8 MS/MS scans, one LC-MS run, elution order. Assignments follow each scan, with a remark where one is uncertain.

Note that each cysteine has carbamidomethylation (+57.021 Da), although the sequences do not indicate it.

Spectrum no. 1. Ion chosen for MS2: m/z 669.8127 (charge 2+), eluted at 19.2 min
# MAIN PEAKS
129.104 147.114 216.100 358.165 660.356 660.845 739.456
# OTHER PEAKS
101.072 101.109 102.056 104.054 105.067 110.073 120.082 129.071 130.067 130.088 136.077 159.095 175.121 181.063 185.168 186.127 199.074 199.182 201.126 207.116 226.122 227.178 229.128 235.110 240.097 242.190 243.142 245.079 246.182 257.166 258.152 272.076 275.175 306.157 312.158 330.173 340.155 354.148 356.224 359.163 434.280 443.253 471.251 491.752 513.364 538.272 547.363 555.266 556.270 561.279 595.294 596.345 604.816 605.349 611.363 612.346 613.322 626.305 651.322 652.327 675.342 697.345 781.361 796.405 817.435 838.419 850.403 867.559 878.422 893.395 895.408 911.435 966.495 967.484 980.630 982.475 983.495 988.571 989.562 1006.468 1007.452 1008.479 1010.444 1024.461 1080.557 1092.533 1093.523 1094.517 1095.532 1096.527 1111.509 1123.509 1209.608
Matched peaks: y1 (147.114), y4 (538.272), y6 (781.361), y7 (895.408), y8 (1010.444), y9 (1123.509), b2 (216.100), y1-H2O (129.104), y1-NH3 (130.088), b2-NH3 (199.074), b3-NH3 (312.158), imm Q (101.072), imm K (101.109), imm E (102.056), imm M (104.054), imm Y (136.077)
Possible identities:
#1 SQIDNNEPYMK (90%)
Elemental formula: C56H87N15O21S | Monoisotopic mass: 1337.5922 Da

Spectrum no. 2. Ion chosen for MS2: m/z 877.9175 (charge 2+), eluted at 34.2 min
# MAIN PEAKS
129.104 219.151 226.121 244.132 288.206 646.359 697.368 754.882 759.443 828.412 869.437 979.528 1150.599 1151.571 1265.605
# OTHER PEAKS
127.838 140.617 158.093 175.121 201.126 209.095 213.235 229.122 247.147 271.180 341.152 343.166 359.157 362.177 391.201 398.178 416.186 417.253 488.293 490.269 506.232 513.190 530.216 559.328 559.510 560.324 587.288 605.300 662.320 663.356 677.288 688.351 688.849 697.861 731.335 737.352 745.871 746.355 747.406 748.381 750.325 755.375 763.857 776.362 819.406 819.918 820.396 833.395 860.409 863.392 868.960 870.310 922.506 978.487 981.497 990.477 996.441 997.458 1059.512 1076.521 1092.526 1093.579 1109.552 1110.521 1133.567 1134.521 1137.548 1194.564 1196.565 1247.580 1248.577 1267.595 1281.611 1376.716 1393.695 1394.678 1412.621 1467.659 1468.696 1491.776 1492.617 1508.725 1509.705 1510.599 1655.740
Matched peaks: y1 (175.121), y5 (646.359), y6 (747.406), y8 (990.477), y9 (1137.548), y10 (1194.564), y11 (1281.611), y12 (1412.621), y13++ (763.857), y14++ (820.396), b2 (229.122), b3 (343.166), y1-NH3 (158.093), y13-NH3 (1509.705), a2 (201.126)
Possible identities:
#1 DINMSGFNETDDLKR (75%)
#2 none of these (25%)

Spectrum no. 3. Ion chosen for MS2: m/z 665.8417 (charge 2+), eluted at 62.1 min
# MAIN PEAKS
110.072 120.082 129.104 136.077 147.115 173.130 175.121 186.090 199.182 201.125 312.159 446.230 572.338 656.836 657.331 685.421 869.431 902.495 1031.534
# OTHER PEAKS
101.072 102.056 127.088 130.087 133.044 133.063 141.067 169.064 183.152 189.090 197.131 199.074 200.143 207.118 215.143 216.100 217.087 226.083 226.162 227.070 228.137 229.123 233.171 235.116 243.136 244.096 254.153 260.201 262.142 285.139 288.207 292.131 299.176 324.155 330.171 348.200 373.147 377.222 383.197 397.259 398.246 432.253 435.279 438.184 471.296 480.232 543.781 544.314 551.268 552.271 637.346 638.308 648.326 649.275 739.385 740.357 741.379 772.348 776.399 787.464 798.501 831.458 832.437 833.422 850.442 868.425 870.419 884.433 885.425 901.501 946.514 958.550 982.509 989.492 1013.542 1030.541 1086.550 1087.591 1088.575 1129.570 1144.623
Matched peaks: y1 (175.121), y2 (288.207), y3 (435.279), y4 (572.338), y5 (685.421), y6 (798.501), y7 (958.550), y8 (1087.591), b2 (244.096), b2-H2O (226.083), b2-NH3 (227.070), a1 (101.072), a2 (216.100), prec-H2O++ (656.836), prec-NH3++ (657.331), imm E (102.056), imm H (110.072), imm F (120.082), imm C(cam) (133.044)
Possible identities:
#1 QDECILHFLR (95%)
Elemental formula: C58H91N17O17S | Monoisotopic mass: 1329.6500 Da

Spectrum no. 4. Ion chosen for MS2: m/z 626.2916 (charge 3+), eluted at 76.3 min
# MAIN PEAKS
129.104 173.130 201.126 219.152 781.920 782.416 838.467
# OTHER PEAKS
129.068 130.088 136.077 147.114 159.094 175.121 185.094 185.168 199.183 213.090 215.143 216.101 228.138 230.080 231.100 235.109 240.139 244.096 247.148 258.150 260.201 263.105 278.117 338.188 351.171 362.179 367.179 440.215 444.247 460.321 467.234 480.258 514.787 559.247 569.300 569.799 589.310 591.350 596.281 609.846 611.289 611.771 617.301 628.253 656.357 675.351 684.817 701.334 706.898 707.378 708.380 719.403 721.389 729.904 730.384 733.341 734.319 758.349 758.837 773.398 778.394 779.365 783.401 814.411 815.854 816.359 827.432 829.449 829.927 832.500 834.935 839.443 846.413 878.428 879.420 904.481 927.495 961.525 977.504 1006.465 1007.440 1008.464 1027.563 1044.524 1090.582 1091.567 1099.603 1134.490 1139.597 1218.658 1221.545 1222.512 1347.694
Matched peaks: y1 (175.121), y2 (338.188), y3 (467.234), y4 (596.281), y5 (733.341), y5++ (367.179), y6 (846.413), y7 (1006.465), y8 (1134.490), y9 (1221.545), y9++ (611.289), y10++ (684.817), y11++ (758.349), y12++ (815.854), b2 (247.148), b3 (362.179), y8-NH3++ (559.247), a2 (219.152), imm Y (136.077), y12++ isotope (816.359)
Possible identities:
#1 FVDFFSQCLHEEYR (99%)
Elemental formula: C86H117N21O25S | Monoisotopic mass: 1875.8250 Da

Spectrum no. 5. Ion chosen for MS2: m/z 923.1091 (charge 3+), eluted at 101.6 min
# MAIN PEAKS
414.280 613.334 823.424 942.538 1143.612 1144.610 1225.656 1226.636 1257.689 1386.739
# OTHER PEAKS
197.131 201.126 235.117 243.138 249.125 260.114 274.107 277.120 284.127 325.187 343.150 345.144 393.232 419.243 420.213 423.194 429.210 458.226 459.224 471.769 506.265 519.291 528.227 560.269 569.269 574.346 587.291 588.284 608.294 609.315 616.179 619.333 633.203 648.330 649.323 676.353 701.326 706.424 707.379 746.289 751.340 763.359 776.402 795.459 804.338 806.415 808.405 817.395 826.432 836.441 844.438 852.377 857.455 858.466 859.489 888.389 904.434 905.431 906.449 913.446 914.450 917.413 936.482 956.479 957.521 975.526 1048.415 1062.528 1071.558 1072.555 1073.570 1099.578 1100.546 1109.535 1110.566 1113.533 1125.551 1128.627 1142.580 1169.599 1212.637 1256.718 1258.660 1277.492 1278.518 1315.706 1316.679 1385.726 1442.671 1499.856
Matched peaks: y4 (420.213), y5 (519.291), y9 (942.538), y9++ (471.769), y10 (1071.558), y12 (1225.656), y12++ (613.334), y16++ (836.441), b2 (243.138), b7 (804.338), y11-H2O (1110.566), b11-H2O (1277.492), b11-NH3 (1278.518), y10 isotope (1072.555)
Possible identities:
#1 EISEGCQMCLSFVPGEPQVVVGTDK as its M+1 isotope (80%)
#2 none of these (20%)

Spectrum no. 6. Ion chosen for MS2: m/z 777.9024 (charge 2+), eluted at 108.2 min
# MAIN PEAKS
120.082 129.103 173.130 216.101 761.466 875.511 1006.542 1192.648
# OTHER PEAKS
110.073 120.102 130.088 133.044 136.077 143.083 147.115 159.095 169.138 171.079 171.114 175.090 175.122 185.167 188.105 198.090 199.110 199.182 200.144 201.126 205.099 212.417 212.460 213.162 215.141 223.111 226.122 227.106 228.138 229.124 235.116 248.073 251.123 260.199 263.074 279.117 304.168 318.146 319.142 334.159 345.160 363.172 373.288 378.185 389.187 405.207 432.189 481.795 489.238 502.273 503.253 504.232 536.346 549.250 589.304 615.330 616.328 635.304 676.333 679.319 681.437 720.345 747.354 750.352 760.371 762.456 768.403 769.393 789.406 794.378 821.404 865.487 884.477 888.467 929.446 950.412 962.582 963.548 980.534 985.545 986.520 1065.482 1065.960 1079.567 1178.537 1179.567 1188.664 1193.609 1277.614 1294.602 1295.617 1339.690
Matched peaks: y1 (147.115), y2 (260.199), y3 (373.288), y4 (536.346), y6 (761.466), y7 (875.511), y8 (1006.542), y9 (1192.648), y10 (1339.690), b2 (216.101), b3 (363.172), b4 (549.250), b10 (1295.617), y1-H2O (129.103), y1-NH3 (130.088), b2-H2O (198.090), b3-H2O (345.160), b10-H2O (1277.614), a2 (188.105), prec-NH3++ (769.393), int. PQY (389.187), int. PQYL (502.273), imm F (120.082), imm Y (136.077), imm W (159.095)
Possible identities:
#1 NTFWMNPQYLIK (99%)
Elemental formula: C74H107N17O18S | Monoisotopic mass: 1553.7701 Da

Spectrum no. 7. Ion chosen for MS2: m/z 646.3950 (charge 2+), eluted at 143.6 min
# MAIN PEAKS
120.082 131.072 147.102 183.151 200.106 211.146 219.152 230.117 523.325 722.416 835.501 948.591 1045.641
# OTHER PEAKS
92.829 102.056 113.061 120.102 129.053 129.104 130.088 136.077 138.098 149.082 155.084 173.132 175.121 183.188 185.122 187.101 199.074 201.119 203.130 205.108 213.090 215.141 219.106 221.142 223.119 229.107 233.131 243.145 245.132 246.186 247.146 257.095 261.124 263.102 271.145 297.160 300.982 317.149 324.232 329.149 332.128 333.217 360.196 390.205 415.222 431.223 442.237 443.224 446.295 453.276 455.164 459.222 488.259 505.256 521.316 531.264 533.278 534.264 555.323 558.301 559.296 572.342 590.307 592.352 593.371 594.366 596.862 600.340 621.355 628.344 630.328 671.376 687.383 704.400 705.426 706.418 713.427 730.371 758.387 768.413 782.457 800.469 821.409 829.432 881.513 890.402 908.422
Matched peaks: y2 (246.186), y3 (333.217), y5 (593.371), y6 (722.416), y7 (835.501), y8 (948.591), y9 (1045.641), y9++ (523.325), y10++ (596.862), b2 (247.146), y1-H2O (129.104), y1-NH3 (130.088), y6-H2O (704.400), a2 (219.152), int. PL-CO (183.151), int. PL (211.146), int. FP (245.132), int. PLL (324.232), int. LEF (390.205), int. PLLE (453.276), int. PLLEFL (713.427), imm E (102.056), imm F (120.082)
Possible identities:
#1 VFPLLEFLSVK (99%)
Elemental formula: C65H102N12O15 | Monoisotopic mass: 1290.7588 Da

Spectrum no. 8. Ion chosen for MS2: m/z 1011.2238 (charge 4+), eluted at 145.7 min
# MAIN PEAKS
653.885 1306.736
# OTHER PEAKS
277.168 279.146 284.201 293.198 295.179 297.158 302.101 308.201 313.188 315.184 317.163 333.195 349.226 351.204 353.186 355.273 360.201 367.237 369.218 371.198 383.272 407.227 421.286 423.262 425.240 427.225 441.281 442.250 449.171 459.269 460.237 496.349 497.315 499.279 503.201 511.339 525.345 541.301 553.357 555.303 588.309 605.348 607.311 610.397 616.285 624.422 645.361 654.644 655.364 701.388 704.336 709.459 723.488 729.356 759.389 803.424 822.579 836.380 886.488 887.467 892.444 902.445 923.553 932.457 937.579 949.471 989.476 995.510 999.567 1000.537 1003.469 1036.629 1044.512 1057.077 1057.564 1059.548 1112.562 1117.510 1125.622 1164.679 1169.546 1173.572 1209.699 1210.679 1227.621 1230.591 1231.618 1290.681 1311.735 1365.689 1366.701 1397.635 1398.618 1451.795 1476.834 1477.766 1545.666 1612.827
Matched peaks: y4 (460.237), y5 (607.311), y7 (836.380), y8 (949.471), y10 (1169.546), y13 (1397.635), b5 (503.201), b6 (616.285), b7 (729.356), b8 (892.444), y6-H2O (704.336), y8-NH3 (932.457)
Possible identities:
#1 DCAGVILYSAECATQVALDGIQCFGGNGYINDFPMGR as its M+2 isotope (85%)
#2 none of these (15%)
Elemental formula: C173H263N47O57S4 | Monoisotopic mass: 4038.8009 Da

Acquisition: The sample comes from Homo sapiens. Enzyme: trypsin. Measured on Q Exactive (HCD).